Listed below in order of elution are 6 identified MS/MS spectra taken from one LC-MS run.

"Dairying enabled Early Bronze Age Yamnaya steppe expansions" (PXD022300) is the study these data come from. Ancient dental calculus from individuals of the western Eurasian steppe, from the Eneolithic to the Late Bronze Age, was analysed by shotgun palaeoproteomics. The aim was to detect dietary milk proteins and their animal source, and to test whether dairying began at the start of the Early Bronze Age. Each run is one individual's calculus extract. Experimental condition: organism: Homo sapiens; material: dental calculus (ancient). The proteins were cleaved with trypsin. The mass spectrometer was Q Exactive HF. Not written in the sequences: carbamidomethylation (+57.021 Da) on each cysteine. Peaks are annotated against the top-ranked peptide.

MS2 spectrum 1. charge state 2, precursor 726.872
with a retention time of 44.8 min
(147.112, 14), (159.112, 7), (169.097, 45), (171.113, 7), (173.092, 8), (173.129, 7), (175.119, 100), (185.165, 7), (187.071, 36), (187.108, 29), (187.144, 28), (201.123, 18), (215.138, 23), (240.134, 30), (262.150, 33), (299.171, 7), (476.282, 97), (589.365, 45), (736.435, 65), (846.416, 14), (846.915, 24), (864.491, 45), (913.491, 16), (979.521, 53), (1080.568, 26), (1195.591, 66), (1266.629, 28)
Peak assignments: 159.112 (a2), 169.097 (b2-H2O), 173.129 (internal IS-CO), 175.119 (y1), 187.071 (internal AN[Deamidated]), 187.108 (b2), 187.144 (internal IT-CO), 201.123 (internal IS), 215.138 (internal IT), 240.134 (b3-H2O), 262.150 (y2), 476.282 (y4), 589.365 (y5), 736.435 (y6), 864.491 (y7), 979.521 (y8), 1080.568 (y9), 1195.591 (y10), 1266.629 (y11)
Top candidate: VSAN[Deamidated]TN[Deamidated]QFITISR
ID confidence: 98%
Formula: C62H101N17O23 | Theoretical neutral mass: 1451.7256 Da

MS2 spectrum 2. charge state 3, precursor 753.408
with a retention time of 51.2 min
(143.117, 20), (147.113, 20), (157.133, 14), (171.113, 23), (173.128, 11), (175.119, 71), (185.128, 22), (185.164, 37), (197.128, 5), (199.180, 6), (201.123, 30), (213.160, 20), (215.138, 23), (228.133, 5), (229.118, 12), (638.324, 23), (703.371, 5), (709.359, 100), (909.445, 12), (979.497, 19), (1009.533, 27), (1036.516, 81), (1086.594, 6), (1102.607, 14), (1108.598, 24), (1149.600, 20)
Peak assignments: 143.117 (internal IG-CO), 171.113 (internal IG), 175.119 (y1), 185.164 (internal VI-CO), 213.160 (internal VI), 228.133 (internal AGV), 638.324 (y6), 709.359 (y7), 979.497 (y10), 1009.533 (b11), 1036.516 (y11), 1108.598 (b12), 1149.600 (y12)
Top candidate: IKADPAAAGVDVIGGNVATYAGAR at M+1
ID confidence: 90%
Formula: C98H161N29O32 | Theoretical neutral mass: 2256.1862 Da

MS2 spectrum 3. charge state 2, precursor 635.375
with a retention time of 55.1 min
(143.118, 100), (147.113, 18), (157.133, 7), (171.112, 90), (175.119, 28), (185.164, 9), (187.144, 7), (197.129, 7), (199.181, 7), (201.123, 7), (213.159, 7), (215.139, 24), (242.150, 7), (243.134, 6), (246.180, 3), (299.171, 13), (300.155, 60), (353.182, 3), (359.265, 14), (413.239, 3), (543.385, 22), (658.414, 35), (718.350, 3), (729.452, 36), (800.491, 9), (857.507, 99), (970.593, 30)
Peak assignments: 143.118 (a2), 147.113 (y1), 171.112 (b2), 185.164 (internal LV-CO), 213.159 (internal LV), 215.139 (internal IQ[Deamidated]-CO), 242.150 (internal LGA), 243.134 (internal IQ[Deamidated]), 246.180 (y2), 300.155 (b3), 359.265 (y3), 413.239 (b4), 543.385 (y5), 658.414 (y6), 729.452 (y7), 800.491 (y8), 857.507 (y9), 970.593 (y10)
Top candidate: GIQ[Deamidated]LGAAN[Deamidated]ALLVK
ID confidence: 98%
Formula: C57H100N14O18 | Theoretical neutral mass: 1268.7340 Da

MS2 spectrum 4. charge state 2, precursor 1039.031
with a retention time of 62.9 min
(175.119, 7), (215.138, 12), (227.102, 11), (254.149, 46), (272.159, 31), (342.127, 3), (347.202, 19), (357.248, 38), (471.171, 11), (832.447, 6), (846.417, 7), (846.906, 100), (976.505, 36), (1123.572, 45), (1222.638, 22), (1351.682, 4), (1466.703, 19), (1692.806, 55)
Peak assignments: 175.119 (y1), 215.138 (b2), 227.102 (internal PE), 254.149 (b3-H2O), 272.159 (b3), 342.127 (internal PEN[Deamidated]), 347.202 (y3), 471.171 (internal PEN[Deamidated]Q[Deamidated]), 832.447 (y8), 846.906 (y16(2+)), 976.505 (y10), 1123.572 (y11), 1222.638 (y12), 1351.682 (y13), 1466.703 (y14), 1692.806 (y16)
Top candidate: ITGLPEN[Deamidated]Q[Deamidated]VFGSGTVLDTAR
ID confidence: 99%
Formula: C90H145N23O33 | Theoretical neutral mass: 2076.0375 Da

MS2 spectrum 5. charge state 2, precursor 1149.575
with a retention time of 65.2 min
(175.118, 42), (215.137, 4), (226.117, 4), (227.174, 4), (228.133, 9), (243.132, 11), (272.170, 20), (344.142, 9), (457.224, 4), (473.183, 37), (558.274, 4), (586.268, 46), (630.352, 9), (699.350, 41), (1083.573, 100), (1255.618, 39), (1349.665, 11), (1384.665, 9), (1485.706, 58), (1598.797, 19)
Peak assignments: 175.118 (y1), 215.137 (a2), 227.174 (internal IL), 228.133 (internal NL), 243.132 (b2), 272.170 (y2), 344.142 (internal DDI), 457.224 (internal DDIL), 473.183 (b4), 558.274 (a5), 586.268 (b5), 630.352 (y6), 699.350 (b6), 1083.573 (y10), 1255.618 (y12), 1384.665 (y13), 1485.706 (y14), 1598.797 (y15)
Top candidate: IEDDILITEGDPENLSASLPR at M+1
ID confidence: 99%
Formula: C98H161N25O38 | Theoretical neutral mass: 2296.1434 Da

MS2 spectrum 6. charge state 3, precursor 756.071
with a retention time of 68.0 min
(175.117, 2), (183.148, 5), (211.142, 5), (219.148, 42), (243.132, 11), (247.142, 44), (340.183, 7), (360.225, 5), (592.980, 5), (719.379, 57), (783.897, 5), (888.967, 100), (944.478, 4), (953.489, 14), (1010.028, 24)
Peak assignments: 175.117 (y1), 183.148 (internal PL-CO), 211.142 (internal PL), 219.148 (a2), 243.132 (internal LE), 247.142 (b2), 340.183 (internal LEP), 360.225 (b3), 719.379 (y13(2+)), 783.897 (y14(2+)), 888.967 (y16(2+)), 944.478 (y17-H2O(2+)), 953.489 (y17(2+)), 1010.028 (y18(2+))
Top candidate: FVLEPLEPGFGYTLGNSLRR at M+1
ID confidence: 90%
Formula: C105H161N27O29 | Theoretical neutral mass: 2264.1954 Da